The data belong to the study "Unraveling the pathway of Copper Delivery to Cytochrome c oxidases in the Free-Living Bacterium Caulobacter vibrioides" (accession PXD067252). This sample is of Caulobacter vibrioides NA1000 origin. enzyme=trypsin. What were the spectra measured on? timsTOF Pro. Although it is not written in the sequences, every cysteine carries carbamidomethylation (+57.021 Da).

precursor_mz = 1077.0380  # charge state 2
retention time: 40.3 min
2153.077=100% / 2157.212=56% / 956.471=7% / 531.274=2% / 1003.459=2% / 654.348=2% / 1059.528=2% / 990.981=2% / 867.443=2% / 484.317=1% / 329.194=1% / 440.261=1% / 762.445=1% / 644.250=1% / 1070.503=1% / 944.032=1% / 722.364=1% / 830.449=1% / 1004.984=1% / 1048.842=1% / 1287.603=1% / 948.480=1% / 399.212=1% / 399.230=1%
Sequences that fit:
  LQPTDVIVFHDEIDMAPGR - 0.90
Modified residues: none
Molecular formula: C95H149N25O30S
Share of listed intensity explained: 61%
Bonds covered: 6 of 18
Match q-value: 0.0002
Stretches of unproven order: L1-Q2, P3-V6, I7-V8, F9-H10, D11-D14, M15-A16, P17-R19
Peak labels: {"329.194": "y(3)", "531.274": "y(5)", "654.348": "b(6)", "956.471": "y(17)^2+", "1003.459": "y(9)", "1287.603": "y(11)", "2153.077": "parent"}